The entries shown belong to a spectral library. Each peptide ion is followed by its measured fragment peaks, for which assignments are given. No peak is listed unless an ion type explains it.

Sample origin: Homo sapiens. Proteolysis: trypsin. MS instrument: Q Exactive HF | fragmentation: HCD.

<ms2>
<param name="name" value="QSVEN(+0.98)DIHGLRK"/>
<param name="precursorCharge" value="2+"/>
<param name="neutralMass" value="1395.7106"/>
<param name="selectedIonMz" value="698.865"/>
<Mz>147.112 188.102 198.086 216.097 229.117 297.156 298.145 303.214 315.170 360.107 419.751 426.196 427.189 473.321 477.266 533.279 541.229 541.791 591.325 591.822 610.379 625.818 626.313 634.837 635.338 656.261 689.865 690.361 723.463 838.490 936.482 953.520 1064.560 1065.543 1082.565 1181.638 1268.664</Mz>
<ab>55 84 200 168 58 161 113 79 78 50 91 98 89 358 102 55 85 57 63 70 298 165 235 75 91 130 470 999 284 231 73 425 67 76 358 175 82</ab>
<annotation>"y_1" "a_2" "b_2-H2O" "b_2" "int(VE)" "b_3-H2O" "b_3-NH3" "y_2" "b_3" "int(EN(+0.98)D)" "y_7 2+" "b_4-H2O" "b_4-NH3" "y_4" "y_8 2+" "y_9-NH3 2+" "b_5-H2O" "y_9 2+" "y_10 2+" "y_10 2+ isotope" "y_5" "b_11 2+" "y_11-NH3 2+" "y_11 2+" "y_11 2+ isotope" "b_6-H2O" "p-H2O 2+" "p-NH3 2+" "y_6" "y_7" "y_8-NH3" "y_8" "y_9-H2O" "y_9-NH3" "y_9" "y_10" "y_11"</annotation>
</ms2>
Estimated confidence: near certain